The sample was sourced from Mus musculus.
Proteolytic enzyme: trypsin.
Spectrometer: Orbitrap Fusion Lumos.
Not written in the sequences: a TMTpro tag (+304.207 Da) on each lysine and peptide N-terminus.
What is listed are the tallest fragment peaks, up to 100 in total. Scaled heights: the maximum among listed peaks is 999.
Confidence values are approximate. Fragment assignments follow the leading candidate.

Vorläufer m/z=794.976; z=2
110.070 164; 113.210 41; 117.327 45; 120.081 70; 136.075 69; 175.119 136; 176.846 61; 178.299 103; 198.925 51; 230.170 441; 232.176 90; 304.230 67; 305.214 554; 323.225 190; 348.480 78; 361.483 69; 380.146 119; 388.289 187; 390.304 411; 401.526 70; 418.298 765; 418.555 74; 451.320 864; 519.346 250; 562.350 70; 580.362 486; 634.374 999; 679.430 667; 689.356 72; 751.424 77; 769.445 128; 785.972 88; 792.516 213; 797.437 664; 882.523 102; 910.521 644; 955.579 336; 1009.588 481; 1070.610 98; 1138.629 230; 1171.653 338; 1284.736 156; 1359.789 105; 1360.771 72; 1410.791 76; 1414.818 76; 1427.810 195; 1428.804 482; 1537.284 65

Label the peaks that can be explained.
634.37 = b3, 451.32 = y1, 418.30 = b1, 679.43 = y3, 797.44 = b4, 910.52 = b5, 305.21 = intact tag, 580.36 = y2, 1009.59 = b6, 390.30 = a1, 1171.65 = y7, 955.58 = y5, 519.35 = b2, 1138.63 = b7, 792.52 = y4, 769.45 = a4, 380.15 = internal TN(+0.98)Y, 882.52 = a5, 1070.61 = y6, 785.97 = parent-H2O++, 562.35 = y2-H2O, 136.08 = Imm-Y

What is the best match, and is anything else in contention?
ITN(+0.98)YIVEK - 0.99

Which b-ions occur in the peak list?
b1, b2, b3, b4, b5, b6 and b7.